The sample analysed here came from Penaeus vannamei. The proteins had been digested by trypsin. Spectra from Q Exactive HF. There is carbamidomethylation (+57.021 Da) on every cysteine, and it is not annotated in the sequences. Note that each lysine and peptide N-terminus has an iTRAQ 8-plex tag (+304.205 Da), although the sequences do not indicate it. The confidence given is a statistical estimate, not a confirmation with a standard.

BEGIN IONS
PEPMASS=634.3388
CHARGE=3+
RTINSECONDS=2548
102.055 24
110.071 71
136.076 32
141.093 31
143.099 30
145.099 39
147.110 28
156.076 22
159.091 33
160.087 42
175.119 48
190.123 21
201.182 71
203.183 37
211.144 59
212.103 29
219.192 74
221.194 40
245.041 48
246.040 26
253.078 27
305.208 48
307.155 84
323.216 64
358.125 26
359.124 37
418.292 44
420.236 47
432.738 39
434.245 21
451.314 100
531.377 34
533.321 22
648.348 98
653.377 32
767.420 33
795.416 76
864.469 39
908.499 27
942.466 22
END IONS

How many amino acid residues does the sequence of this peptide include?
Length: 11 residues.

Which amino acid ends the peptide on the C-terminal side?
That is lysine (K).

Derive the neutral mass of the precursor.
1899.995 Da, the result of (m/z minus 1.00728) times 3.

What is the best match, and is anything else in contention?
{"DIDFLEPNSDK": 0.99}

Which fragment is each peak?
y1 at 451.314 | y3 at 653.377 | y4 at 767.420 | y5 at 864.469 | y5^2 at 432.738 | b1 at 420.236 | b2 at 533.321 | b3 at 648.348 | b4 at 795.416 | b5 at 908.499 | Imm-E at 102.055

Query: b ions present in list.
b1, b2, b3, b4 and b5.

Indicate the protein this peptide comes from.
Inosine-5'-monophosphate dehydrogenase (C7M84_016990, A0A423SLJ4), residues 162 to 172.

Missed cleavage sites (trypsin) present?
There are none.

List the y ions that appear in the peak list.
y1, y3, y4 and y5.